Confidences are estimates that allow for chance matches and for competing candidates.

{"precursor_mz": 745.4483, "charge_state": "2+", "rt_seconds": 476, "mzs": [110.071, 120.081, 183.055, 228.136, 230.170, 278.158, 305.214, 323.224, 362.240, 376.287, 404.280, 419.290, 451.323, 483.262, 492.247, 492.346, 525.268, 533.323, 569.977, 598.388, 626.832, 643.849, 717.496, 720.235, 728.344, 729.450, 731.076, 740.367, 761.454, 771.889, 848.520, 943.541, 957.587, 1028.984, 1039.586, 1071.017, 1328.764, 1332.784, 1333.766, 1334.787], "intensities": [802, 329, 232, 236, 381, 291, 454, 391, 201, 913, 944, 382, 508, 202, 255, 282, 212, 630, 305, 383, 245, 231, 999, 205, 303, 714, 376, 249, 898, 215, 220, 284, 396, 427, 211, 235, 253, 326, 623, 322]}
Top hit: (tmtpro)-VEPVYFK(tmtpro)
Assignment confidence: 0.98
Formula: C60[13C]14H114N10[15N]4O17; Theoretical neutral mass: 1488.8837 Da; Share of listed intensity explained: 40%; Backbone bonds with an ion: 5 of 6; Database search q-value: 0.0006; Order not shown by the fragments: P3-V4
Identified fragments:
404.280: b1
376.287: a1
761.454: y3
729.450: b4
533.323: b2
451.323: y1
305.214: cleaved tag
957.587: y5
598.388: y2
120.081: imm F
1039.586: b6

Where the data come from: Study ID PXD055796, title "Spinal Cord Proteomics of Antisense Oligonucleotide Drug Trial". The sample was obtained from Homo sapiens. Proteolysis: trypsin. Instrument: Orbitrap Astral; fragmentation: HCD.